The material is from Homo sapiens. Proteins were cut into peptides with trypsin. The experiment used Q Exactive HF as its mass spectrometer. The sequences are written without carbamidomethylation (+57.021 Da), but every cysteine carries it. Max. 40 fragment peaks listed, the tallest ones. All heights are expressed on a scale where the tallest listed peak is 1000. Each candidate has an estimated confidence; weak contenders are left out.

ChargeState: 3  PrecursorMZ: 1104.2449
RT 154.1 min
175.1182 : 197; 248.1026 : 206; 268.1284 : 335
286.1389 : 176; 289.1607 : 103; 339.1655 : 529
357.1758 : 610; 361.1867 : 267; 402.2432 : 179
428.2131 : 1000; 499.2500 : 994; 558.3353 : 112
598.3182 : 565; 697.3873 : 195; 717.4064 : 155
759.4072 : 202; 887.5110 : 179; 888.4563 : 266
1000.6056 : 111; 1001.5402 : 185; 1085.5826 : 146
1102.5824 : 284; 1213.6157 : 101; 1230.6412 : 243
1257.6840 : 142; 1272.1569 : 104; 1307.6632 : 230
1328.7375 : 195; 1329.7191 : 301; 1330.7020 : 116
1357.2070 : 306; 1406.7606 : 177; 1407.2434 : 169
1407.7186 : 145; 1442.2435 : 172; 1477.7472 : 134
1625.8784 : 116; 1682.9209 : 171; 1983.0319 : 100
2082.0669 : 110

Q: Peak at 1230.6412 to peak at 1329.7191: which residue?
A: Taking the difference yields 99.0779, in agreement with valine (V), residue mass 99.0684.

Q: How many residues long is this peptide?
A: It has 31 residues.

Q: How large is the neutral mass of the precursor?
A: A neutral mass of 3309.713 Da follows from (m/z − 1.00728) × 3.

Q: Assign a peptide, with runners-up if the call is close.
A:
#1 [Acetyl]-AATAAAVVAEEDTELRDLLVQTLENSGVLNR 99%

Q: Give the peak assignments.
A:
428.2131: b5
499.2500: b6
357.1758: b4
598.3182: b7
339.1655: b4-18
268.1284: b3-18
1357.2070: y24^2
1329.7191: y12
1102.5824: y10
888.4563: y8
1230.6412: y11
1307.6632: y23^2
759.4072: y7
175.1182: y1
697.3873: b8
1001.5402: y9
402.2432: y3
286.1389: b3
1442.2435: y26^2
1085.5826: y19^2
558.3353: y5
1272.1569: y22^2
289.1607: y2
1213.6157: y11-17

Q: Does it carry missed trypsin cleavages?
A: It contains 1, located after R16.